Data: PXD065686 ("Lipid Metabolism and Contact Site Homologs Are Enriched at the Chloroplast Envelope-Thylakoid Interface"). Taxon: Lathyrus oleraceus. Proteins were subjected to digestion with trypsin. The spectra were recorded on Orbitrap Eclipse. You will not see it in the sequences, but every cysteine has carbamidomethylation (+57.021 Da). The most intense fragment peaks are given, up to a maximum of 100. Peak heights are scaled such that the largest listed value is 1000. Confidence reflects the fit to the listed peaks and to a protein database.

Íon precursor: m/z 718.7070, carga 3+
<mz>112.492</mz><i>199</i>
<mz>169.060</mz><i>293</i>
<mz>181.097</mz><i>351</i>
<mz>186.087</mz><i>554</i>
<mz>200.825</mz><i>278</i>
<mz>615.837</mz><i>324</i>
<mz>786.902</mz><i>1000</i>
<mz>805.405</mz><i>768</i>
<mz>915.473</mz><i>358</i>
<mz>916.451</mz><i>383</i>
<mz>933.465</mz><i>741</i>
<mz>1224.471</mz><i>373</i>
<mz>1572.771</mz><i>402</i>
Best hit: ANVPTVPGSDGLLQSTEEAIR
Certainty: 60%
Neutral mass: 2153.099 Da
Peak identities:
805.405,y7
933.465,y8
786.902,y15++
186.087,b2
169.060,b2-NH3